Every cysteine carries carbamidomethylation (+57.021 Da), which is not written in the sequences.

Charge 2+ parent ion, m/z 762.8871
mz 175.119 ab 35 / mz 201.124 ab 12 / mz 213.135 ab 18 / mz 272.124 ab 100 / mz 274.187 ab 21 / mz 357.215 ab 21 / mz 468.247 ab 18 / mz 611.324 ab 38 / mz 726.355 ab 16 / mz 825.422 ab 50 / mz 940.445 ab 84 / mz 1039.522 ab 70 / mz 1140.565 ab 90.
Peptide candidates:
- VGDLTVDVDAHEVR [secure]
Modifications: none
Calculated mass: 1523.7580 Da
Mass error: +1.1 ppm
From protein: DNA-binding response regulator MtrA (mtrA, A0A4Y4B8L0)
Precursor neutral mass: 1523.760 Da
Assigned peaks: b3 272.124, y10 1140.565, y8 940.445, y9 1039.522, y7 825.422, y5 611.324, y1 175.119, y2 274.187, b5-H2O 468.247, y6 726.355, int. TV 201.124

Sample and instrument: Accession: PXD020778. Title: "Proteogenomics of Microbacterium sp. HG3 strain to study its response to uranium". In terms of species, the sample is from Microbacterium sp. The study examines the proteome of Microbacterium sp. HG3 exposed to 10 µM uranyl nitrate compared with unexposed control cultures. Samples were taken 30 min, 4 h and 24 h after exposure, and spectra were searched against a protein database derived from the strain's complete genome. Sample conditions: strain: HG3. The digesting enzyme was trypsin. Instrument: Q Exactive HF.